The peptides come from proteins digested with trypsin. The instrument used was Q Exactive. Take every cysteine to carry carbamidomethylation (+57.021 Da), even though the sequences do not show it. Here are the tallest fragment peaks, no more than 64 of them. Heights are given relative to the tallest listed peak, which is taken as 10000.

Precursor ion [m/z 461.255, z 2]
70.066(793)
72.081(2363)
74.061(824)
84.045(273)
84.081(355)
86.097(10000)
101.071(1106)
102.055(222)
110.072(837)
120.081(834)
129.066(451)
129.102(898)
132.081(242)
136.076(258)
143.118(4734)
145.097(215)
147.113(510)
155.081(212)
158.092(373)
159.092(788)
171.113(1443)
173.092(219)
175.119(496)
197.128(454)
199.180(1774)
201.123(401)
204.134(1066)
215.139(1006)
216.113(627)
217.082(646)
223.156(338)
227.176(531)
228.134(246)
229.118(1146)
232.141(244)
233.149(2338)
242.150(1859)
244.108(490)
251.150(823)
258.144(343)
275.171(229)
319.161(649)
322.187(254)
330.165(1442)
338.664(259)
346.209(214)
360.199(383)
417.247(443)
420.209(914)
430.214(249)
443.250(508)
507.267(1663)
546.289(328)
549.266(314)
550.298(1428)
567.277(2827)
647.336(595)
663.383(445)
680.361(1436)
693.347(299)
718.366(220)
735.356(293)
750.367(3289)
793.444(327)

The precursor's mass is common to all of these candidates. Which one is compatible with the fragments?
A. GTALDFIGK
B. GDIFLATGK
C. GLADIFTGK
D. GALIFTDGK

Choice D, GALIFTDGK. Count the b and y ions that match: 3 for A, 4 for B, 6 for C and 9 for D.

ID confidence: 0.99
Fragment annotation: 147.11 (y1), 204.13 (y2), 319.16 (y3), 420.21 (y4), 567.28 (y5), 680.36 (y6), 793.44 (y7), 129.07 (b2), 242.15 (b3), 129.10 (y1-H2O), 549.27 (y5-H2O), 101.07 (a2), 74.06 (imm T), 84.08 (imm K-NH3), 86.10 (imm L/I), 120.08 (imm F)